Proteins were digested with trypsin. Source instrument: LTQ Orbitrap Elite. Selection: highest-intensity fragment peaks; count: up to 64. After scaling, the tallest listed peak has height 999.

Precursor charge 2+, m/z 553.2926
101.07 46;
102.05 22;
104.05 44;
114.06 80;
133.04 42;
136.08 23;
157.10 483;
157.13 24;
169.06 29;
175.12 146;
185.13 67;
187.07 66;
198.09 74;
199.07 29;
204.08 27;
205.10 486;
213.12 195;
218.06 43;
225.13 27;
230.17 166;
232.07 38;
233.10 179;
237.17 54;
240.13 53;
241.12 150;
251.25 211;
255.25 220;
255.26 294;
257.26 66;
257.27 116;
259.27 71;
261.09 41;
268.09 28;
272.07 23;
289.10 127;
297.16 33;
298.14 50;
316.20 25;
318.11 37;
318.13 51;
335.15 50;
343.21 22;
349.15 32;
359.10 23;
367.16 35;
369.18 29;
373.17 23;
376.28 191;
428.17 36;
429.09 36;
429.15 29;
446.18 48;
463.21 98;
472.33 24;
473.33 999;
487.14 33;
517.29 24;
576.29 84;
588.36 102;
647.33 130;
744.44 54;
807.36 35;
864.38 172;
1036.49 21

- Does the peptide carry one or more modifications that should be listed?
  Reportable modification: yes; a TMT 6/10/11-plex tag on K8.

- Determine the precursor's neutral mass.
  Multiplying (m/z − 1.00728) by 2 gives a neutral mass of 1104.571 Da.

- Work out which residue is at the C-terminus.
  Lysine (K).

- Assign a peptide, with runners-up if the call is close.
  TMEGVDPK(tmt), 0.98

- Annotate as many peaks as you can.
  imm(E) (102.05), imm(M) (104.05), a2 (205.10), tag ion (230.17), b2 (233.10), GVDP internal (369.18), y1 (376.28), y2 (473.33), y3 (588.36), y5 (744.44)

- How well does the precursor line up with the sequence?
  Theoretical m/z = 553.2917, thus error = +1.7 ppm.